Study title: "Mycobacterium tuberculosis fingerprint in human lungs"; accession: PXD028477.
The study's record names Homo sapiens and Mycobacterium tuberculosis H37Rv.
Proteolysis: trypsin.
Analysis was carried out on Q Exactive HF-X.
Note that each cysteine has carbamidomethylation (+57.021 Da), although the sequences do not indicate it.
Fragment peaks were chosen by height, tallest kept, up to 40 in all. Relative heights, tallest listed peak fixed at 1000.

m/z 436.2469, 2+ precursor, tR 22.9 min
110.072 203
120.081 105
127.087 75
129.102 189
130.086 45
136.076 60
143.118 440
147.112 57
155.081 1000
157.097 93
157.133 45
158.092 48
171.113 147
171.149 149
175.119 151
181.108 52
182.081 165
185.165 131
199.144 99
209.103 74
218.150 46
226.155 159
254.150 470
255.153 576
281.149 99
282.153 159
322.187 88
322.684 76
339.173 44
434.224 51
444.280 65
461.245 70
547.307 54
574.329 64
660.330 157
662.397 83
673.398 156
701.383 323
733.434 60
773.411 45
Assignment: GLGPIEASK
Match confidence: high, 99%
Elemental formula: C38H66N10O13
Theoretical neutral mass: 870.4811 Da
Bond coverage: 5 of 8
Source protein: Probable beta-ketoacyl CoA thiolase FadA3 (fadA3, O53422)
Organism: Mycobacterium tuberculosis
Specificity: one end was not made by the enzyme
Ion assignments:
* 129.102 = y1-H2O+
* 130.086 = y1-NH3+
* 143.118 = a2+
* 147.112 = y1+
* 171.113 = b2+
* 209.103 = y4-NH3++
* 322.684 = y6++
* 434.224 = y4+
* 547.307 = y5+
* 701.383 = y7+